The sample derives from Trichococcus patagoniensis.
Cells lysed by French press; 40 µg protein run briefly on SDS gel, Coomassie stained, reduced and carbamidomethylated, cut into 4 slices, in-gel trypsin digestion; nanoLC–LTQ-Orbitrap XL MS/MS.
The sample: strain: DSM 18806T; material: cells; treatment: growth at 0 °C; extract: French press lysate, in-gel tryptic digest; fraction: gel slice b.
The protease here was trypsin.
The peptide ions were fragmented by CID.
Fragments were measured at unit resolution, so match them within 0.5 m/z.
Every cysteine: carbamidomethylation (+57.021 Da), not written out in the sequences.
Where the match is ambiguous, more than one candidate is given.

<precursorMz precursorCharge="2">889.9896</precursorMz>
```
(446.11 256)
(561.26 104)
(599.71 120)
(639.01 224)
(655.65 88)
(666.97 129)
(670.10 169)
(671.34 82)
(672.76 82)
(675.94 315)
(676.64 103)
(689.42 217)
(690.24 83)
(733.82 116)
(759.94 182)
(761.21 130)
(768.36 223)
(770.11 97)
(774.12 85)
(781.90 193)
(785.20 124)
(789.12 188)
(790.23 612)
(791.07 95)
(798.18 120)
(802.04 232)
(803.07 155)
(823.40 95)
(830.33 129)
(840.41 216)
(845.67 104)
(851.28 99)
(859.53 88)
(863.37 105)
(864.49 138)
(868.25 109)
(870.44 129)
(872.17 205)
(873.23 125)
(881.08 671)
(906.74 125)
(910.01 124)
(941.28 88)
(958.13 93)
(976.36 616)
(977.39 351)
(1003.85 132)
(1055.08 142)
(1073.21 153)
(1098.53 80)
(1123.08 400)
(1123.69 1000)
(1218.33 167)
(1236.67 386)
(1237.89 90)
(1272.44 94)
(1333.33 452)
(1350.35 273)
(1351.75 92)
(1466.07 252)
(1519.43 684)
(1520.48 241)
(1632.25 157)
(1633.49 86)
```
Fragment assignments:
y4: 446.11
y5 +D: 561.26
y6 +K: 689.42
y9 +SSL: 976.36
y10 +F: 1123.69
y11 +L: 1236.67
y12 +N: 1350.35
y12++: 675.94
y14++ +LD: 790.23
y15++ +T: 840.41
b12: 1333.33
b14 +GE: 1519.43
b7-H2O or y7-NH3: 785.20
parent-H2O++: 881.08
y6 iso1: 690.24
b14 iso1: 1520.48
Assignment: VTLDNLFSSLKDGELK (prob. 0.99)
Mods: none; Chemical formula: C79H131N19O27; Precursor error: +10.4 ppm; Share of listed intensity explained: 48%; Cleavages seen: 10 of 15; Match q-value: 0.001